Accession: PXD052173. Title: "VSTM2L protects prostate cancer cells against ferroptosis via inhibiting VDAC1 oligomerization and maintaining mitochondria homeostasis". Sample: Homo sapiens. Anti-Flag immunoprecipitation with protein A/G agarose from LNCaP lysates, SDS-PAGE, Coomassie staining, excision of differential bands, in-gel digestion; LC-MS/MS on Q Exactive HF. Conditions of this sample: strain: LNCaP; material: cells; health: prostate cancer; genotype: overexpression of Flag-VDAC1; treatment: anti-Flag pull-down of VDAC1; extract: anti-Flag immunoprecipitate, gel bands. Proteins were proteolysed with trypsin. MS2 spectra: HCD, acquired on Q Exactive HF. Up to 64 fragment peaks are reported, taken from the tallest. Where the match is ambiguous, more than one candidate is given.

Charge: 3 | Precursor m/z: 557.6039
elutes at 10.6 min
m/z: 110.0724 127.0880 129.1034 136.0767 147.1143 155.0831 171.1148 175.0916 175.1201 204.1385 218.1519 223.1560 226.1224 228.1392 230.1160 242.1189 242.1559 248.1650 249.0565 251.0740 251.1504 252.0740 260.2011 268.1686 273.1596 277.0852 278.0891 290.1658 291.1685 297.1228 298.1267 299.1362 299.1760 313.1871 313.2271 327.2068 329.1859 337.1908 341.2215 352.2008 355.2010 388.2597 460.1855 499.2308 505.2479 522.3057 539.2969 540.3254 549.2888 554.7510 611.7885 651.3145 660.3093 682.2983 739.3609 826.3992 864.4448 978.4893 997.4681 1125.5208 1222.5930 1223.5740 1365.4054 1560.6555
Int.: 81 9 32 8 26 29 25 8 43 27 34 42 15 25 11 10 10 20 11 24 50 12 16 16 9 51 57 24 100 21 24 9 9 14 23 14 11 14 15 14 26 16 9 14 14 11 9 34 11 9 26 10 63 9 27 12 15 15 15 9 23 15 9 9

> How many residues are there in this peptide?
It contains 15 residues.

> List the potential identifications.
1. HLTPPQGNSPHSNER - 0.99

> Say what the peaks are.
imm. H: 110.0724
y12++: 660.3093
b2+: 251.1504
y1+: 175.1201
a2+: 223.1560
y6+: 739.3609
y11++: 611.7885
y9+: 997.4681
y9++: 499.2308
b3+: 352.2008
y4+: 505.2479
y7+: 826.3992
y12-H2O++: 651.3145
y10+: 1125.5208
int. NSP: 299.1362
y10-NH3++: 554.7510

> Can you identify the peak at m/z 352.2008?
The peak at m/z 352.2008 is the ion b3+, which here means the first 3 residues (HLT), charge 1+.

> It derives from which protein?
Protein Shroom3 (SHROOM3, Q8TF72), residues 574 to 588.

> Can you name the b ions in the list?
b2 and b3.

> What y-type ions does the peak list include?
y1, y4, y6, y7, y9, y10, y11 and y12.